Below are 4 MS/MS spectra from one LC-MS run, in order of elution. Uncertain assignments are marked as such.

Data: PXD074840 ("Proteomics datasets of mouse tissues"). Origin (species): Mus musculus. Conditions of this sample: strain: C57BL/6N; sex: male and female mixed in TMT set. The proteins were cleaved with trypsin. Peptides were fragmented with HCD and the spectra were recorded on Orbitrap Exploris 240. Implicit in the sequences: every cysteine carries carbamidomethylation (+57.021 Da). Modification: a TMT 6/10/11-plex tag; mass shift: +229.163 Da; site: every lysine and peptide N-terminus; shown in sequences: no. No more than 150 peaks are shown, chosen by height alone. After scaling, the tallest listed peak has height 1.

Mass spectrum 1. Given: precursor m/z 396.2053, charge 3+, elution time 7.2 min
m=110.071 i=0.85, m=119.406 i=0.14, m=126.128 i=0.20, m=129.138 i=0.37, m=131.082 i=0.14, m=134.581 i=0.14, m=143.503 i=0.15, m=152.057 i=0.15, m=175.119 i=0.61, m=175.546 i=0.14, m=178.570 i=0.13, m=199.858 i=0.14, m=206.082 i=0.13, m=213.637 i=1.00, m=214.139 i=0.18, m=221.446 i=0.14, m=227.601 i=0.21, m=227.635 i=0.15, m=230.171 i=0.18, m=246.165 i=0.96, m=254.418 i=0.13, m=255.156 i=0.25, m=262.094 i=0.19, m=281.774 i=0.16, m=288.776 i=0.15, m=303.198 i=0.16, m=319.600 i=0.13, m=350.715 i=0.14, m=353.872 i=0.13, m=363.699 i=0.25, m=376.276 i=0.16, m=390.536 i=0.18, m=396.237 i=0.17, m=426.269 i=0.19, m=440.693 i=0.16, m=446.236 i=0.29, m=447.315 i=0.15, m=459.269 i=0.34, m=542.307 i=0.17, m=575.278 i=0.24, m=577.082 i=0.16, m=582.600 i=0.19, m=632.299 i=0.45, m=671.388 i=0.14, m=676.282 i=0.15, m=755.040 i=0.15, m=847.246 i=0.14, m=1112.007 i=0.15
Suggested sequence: SHTGEEAAR (0.75)
Fragment matches: {"110.071": "imm H", "126.128": "reporter ion", "129.138": "reporter ion", "175.119": "y1", "227.635": "b2++", "230.171": "intact tag", "426.269": "a2", "446.236": "y4", "575.278": "y5", "632.299": "y6"}

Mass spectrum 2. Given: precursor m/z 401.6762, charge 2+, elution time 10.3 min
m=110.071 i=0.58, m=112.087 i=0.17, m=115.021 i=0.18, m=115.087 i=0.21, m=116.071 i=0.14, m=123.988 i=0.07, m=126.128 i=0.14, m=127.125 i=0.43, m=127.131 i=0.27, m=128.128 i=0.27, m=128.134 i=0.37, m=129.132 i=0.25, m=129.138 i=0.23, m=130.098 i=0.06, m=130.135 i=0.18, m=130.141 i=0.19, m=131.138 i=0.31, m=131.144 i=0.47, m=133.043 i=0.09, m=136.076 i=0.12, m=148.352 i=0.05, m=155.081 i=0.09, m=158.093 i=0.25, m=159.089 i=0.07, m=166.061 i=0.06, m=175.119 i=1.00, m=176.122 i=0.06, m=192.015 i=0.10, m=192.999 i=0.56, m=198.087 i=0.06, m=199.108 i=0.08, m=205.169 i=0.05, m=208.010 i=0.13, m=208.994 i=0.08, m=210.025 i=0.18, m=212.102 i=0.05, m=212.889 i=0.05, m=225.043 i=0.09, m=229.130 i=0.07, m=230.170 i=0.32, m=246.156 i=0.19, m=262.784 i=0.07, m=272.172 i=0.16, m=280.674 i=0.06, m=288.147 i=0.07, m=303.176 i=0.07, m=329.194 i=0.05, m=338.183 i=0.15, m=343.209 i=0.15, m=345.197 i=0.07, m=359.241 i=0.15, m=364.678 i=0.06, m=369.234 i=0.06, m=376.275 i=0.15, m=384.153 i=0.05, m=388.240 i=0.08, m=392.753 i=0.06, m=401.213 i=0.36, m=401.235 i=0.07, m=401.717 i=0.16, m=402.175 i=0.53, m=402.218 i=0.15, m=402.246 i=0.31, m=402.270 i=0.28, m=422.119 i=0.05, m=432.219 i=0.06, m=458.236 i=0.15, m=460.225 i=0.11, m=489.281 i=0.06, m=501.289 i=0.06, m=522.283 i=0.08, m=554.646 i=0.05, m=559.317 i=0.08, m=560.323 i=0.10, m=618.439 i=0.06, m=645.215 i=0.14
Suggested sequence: no peptide assigned

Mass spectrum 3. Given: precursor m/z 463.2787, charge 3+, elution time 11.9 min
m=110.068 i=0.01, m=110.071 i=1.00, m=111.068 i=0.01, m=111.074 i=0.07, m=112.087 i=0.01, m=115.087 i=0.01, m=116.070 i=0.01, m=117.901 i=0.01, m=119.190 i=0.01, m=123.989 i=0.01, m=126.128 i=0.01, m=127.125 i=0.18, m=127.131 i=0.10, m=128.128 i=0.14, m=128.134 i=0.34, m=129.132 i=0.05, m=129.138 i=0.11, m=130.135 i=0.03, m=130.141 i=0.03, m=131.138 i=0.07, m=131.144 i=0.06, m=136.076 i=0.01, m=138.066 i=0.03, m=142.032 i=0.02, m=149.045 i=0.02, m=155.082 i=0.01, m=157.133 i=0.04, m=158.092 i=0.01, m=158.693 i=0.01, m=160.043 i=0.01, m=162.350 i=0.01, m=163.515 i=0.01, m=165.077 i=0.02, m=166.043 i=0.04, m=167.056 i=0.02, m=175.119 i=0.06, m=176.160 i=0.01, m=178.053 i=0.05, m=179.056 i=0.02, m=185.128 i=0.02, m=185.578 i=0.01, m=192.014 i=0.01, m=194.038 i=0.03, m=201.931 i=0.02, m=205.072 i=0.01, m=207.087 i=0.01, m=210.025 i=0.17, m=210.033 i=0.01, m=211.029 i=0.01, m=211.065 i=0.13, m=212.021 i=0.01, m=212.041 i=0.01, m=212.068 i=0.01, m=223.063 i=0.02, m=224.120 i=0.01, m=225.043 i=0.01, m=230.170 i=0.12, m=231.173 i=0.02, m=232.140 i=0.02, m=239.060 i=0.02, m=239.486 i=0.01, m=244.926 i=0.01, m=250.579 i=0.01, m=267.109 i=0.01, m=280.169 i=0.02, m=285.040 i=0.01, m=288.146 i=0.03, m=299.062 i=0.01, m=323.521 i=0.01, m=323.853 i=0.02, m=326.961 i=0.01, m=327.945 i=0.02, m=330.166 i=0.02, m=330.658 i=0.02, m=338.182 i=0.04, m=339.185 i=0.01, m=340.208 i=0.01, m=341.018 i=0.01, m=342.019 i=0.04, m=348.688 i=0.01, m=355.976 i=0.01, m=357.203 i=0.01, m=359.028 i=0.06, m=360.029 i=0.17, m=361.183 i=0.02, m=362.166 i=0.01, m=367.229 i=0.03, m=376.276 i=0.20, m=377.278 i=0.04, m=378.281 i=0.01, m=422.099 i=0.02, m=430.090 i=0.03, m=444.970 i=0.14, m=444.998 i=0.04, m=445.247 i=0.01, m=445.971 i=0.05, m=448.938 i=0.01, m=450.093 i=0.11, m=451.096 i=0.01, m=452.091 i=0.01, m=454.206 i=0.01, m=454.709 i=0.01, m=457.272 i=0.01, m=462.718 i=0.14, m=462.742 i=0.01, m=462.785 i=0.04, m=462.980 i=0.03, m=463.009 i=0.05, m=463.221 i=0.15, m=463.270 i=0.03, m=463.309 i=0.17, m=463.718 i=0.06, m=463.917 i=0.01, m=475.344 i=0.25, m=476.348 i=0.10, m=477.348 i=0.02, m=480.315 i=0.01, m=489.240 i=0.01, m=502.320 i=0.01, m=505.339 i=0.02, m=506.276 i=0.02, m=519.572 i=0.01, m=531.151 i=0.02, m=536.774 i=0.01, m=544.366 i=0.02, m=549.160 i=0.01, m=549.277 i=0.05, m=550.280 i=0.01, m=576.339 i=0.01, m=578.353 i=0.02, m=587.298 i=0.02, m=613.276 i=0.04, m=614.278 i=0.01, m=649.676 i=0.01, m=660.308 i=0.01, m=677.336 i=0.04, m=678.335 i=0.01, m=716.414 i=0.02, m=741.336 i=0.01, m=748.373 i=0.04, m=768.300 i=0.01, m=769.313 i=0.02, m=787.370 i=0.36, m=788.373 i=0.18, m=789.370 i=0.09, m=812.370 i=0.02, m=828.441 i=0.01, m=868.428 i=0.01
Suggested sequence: no peptide assigned

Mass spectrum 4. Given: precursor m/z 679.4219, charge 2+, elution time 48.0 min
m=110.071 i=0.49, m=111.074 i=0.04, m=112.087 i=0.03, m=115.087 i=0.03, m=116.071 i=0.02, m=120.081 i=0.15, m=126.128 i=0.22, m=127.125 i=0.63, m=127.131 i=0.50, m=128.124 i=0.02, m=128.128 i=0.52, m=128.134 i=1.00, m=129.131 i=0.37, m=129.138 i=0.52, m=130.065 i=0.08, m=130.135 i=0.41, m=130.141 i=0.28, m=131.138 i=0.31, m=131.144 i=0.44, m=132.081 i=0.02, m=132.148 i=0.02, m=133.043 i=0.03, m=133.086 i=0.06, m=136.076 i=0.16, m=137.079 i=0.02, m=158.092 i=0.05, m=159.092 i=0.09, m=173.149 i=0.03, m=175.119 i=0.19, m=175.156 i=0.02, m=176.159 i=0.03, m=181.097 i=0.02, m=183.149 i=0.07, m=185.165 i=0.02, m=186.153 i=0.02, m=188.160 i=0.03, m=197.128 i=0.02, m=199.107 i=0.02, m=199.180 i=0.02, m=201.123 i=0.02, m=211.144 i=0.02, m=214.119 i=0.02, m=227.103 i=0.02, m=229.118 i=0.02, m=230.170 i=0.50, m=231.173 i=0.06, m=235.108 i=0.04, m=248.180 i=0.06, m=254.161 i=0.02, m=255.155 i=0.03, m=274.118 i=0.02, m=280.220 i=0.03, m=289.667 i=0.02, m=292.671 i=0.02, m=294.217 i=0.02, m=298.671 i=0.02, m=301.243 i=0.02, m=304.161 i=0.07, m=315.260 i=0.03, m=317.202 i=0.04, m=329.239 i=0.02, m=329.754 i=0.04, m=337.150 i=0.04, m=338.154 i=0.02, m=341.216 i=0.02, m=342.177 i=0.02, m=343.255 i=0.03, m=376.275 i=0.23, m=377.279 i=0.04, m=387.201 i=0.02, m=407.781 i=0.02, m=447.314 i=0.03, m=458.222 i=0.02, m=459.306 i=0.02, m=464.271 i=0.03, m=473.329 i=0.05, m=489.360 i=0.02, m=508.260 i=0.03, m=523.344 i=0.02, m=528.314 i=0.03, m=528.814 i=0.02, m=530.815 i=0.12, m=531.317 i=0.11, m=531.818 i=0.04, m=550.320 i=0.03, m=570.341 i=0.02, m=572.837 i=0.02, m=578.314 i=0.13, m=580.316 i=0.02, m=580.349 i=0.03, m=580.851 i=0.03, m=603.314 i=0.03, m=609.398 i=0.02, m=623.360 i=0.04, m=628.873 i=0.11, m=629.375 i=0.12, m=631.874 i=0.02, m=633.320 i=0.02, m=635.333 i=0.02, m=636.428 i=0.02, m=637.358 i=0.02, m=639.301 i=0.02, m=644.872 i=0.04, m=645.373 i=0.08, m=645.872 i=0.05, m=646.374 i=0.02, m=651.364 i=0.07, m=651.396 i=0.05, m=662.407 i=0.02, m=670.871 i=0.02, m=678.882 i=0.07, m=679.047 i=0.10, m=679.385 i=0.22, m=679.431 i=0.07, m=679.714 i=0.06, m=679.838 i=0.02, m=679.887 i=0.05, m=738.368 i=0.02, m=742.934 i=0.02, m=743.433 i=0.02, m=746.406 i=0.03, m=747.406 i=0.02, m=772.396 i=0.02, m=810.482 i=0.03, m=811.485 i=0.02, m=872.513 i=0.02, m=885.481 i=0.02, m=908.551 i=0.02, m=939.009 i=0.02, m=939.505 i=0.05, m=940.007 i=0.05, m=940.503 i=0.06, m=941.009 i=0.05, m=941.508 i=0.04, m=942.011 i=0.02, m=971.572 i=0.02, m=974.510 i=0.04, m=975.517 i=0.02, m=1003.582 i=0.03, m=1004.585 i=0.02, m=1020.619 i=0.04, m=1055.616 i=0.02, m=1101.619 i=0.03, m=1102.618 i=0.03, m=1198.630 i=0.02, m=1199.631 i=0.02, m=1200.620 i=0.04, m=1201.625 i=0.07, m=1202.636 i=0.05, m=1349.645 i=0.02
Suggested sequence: not identified